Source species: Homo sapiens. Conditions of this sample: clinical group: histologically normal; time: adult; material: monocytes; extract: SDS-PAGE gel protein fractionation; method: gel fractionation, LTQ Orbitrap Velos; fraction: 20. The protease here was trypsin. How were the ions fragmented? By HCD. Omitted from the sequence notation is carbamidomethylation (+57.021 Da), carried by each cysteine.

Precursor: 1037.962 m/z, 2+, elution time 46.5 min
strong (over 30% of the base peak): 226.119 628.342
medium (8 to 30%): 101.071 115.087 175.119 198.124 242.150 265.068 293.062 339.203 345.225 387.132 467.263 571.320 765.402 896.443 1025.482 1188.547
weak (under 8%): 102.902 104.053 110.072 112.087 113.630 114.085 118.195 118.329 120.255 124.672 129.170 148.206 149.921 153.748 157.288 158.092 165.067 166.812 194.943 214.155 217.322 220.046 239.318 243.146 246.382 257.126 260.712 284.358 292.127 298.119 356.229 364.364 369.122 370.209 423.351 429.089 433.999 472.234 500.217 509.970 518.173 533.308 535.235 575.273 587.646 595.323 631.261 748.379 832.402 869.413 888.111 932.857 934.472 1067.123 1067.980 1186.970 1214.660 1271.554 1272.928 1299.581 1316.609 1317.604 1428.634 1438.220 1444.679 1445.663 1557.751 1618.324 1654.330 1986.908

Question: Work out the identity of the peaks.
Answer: 175.119 is y1 +R; 345.225 is y3 +GL; 571.320 is y5 +PE; 628.342 is y6 +G; 765.402 is y7 +H; 896.443 is y8 +M; 1025.482 is y9 +E; 1188.547 is y10 +Y; 1316.609 is y11 +Q; 1557.751 is y13 +LQ; 518.173 is b4; 631.261 is b5 +L; 158.092 is y1-NH3; 748.379 is y7-NH3; 1299.581 is y11-NH3; 370.209 is internal LQQ; 387.132 is internal CPQ[Deamidated]; 500.217 is internal CPQ[Deamidated]L; 101.071 is imm(Q); 104.053 is imm(M); 110.072 is imm(H); 112.087 is imm(R-NH3); 1317.604 is y11 M+1

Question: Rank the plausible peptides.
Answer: MCPQ[Deamidated]LQQYEMHGPEGLR (very high, 99%)

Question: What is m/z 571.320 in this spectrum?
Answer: Peak at m/z 571.320, assigned y5: the last 5 residues (PEGLR), charge 1+.